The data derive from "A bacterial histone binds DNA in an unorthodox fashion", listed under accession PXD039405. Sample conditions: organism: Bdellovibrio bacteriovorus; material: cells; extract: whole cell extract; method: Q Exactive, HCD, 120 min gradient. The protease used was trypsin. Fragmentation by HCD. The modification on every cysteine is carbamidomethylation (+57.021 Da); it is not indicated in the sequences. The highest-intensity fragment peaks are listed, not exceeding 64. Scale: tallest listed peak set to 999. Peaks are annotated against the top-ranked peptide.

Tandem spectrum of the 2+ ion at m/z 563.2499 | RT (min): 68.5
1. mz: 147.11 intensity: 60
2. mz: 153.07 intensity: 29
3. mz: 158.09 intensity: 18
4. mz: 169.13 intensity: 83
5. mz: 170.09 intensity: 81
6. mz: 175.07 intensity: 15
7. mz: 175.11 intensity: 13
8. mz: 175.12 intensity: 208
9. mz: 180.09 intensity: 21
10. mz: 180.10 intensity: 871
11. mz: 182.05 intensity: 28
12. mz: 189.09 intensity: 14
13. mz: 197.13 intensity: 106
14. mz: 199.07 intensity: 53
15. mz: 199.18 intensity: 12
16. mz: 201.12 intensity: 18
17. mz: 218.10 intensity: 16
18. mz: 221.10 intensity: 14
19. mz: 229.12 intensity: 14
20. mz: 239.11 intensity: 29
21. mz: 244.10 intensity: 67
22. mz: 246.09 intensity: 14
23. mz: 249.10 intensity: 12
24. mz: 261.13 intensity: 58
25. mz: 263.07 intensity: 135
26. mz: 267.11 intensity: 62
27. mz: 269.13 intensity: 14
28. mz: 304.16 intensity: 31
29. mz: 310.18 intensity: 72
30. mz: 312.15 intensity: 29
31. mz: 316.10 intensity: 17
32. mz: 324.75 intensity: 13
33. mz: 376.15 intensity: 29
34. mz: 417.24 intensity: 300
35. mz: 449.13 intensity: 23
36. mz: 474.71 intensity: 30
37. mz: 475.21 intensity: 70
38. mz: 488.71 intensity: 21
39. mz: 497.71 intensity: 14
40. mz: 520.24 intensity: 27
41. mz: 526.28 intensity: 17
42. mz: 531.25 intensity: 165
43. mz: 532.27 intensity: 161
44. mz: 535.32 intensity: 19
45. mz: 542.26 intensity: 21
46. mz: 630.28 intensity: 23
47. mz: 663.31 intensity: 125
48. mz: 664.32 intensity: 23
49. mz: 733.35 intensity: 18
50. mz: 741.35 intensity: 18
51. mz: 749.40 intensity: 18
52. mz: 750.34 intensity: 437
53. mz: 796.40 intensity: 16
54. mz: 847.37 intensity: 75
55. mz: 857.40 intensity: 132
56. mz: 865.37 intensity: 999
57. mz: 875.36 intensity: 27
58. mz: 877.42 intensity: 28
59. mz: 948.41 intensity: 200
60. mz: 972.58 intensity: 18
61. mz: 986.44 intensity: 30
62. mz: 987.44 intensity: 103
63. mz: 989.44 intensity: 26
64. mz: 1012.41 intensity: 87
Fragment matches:
175.12 y1
304.16 y2
417.24 y3
532.27 y4
750.34 y6
865.37 y7
1012.41 y8
261.13 b2
376.15 b3
158.09 y1-NH3
847.37 y7-H2O
948.41 y8-CH4SO
497.71 y8-H2O++
197.13 b2-CH4SO
312.15 b3-CH4SO
531.25 precursor-CH4SO++
201.12 DL-CO internal
229.12 DL internal
263.07 M(+15.99)D internal
449.13 DSMD internal
ID: LM(+15.99)DSMDLER 0.99
Chemical formula: C44H76N12O18S2 | Calculated monoisotopic mass: 1124.4842 Da | Precursor error: +0.9 ppm | Matched intensity: 56% | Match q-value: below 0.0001 | Taxon: Bdellovibrio bacteriovorus | Neutral mass: 1124.485 Da